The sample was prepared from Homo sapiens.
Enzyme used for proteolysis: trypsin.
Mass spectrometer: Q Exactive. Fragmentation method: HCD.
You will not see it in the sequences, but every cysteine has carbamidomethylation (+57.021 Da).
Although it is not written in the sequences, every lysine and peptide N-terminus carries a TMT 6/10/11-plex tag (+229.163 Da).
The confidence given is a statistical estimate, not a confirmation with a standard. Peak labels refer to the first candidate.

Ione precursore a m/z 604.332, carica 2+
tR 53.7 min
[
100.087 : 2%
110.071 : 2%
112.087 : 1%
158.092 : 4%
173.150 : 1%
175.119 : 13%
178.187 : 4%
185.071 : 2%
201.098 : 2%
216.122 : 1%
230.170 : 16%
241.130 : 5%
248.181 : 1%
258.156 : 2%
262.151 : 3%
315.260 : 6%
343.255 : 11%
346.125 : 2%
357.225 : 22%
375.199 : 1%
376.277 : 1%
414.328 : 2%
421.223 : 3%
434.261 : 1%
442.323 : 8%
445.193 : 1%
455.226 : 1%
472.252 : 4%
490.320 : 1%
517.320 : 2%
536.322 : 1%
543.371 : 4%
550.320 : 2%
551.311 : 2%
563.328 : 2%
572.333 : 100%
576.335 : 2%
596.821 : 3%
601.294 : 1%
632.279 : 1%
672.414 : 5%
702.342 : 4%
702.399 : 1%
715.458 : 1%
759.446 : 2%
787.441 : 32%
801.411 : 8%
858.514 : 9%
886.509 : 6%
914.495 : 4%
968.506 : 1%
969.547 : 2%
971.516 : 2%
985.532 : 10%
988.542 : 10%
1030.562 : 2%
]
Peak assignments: 175.119 y1 +R; 421.223 y3 +VM[+15.9949]; 343.255 b1 +L; 442.323 b2 +V; 543.371 b3 +T; 672.414 b4 +E; 787.441 b5 +D; 886.509 b6 +V; 158.092 y1-NH3; 258.156 y2-CH4SO; 357.225 y3-CH4SO; 472.252 y4-CH4SO; 601.294 y5-CH4SO; 702.342 y6-CH4SO; 801.411 y7-CH4SO; 969.547 b7-CH4SO; 315.260 a1; 414.328 a2; 759.446 a5; 858.514 a6; 572.333 precursor-CH4SO^2+; 346.125 int TED; 445.193 int VTED; 112.087 immonium R-NH3; 230.170 tag ion
ID: LVTEDVM[+15.9949]R (prob. 99%)
Mods: oxidation on M7 | Formula: C48[13C]4H91N12[15N]O17S | Calculated mass: 1206.6481 Da | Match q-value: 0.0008 | Species: Homo sapiens | Precursor neutral mass: 1206.649 Da | Residues whose order the peaks leave open: none